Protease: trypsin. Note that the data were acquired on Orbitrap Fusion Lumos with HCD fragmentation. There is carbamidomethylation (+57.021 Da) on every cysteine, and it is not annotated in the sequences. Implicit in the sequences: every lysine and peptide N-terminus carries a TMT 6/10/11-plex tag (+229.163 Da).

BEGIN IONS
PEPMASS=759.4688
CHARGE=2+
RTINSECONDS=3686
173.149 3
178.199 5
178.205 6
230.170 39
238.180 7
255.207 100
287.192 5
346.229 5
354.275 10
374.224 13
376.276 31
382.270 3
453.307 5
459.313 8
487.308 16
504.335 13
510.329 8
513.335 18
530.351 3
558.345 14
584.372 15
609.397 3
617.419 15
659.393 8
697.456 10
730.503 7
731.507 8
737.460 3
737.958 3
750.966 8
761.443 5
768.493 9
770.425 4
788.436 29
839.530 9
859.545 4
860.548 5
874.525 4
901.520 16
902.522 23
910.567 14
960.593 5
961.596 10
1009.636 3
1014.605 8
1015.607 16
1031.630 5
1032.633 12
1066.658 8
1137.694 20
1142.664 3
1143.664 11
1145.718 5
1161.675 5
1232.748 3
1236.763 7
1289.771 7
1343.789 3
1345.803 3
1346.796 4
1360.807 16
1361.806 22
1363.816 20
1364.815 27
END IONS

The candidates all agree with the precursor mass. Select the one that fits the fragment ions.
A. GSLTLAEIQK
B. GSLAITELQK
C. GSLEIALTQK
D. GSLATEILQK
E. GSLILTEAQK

GSLATEILQK, labeled D.

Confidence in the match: firm
Annotated peaks:
intact tag	230.170
b1+	287.192
a2+	346.229
b2+	374.224
y1+	376.276
a3+	459.313
b3+	487.308
y2+	504.335
a4+	530.351
b4+	558.345
y3+	617.419
b5+	659.393
y4+	730.503
b6-H2O+	770.425
b6+	788.436
y5+	859.545
b7+	901.520
y6+	960.593
b8+	1014.605
y7+	1031.630
b9+	1142.664